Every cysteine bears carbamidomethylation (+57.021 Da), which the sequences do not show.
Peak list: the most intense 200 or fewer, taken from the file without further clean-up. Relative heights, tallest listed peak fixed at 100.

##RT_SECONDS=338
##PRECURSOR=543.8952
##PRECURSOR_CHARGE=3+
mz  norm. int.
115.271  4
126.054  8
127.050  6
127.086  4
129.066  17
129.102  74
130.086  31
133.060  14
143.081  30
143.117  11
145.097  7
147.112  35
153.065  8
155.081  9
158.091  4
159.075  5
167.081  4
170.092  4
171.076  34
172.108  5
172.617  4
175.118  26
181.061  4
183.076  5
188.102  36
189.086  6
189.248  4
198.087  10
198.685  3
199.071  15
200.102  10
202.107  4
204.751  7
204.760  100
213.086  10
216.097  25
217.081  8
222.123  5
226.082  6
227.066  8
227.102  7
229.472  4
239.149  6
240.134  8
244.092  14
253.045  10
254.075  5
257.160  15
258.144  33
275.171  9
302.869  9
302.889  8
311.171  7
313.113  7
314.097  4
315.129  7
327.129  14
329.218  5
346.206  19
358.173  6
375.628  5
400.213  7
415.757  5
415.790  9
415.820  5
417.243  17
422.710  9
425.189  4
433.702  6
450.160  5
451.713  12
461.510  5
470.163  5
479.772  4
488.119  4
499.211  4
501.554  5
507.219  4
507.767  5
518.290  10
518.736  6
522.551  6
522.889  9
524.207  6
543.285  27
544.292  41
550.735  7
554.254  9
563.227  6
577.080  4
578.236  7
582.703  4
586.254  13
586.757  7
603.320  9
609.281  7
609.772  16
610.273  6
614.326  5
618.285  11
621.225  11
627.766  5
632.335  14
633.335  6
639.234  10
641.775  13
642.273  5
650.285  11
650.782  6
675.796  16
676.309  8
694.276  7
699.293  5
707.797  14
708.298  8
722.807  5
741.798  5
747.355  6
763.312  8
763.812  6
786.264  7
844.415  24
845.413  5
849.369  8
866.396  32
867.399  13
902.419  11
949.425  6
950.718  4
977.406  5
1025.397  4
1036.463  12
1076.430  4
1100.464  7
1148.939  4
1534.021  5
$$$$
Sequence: none found
Measured neutral mass: 1628.664 Da

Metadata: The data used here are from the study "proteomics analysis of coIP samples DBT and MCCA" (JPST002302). The sample analysed here came from Mus musculus. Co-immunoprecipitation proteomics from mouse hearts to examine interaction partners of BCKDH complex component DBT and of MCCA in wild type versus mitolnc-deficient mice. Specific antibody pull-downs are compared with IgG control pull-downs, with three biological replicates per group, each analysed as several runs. Digestion protease: trypsin. MS instrument: Q Exactive | fragmentation: HCD.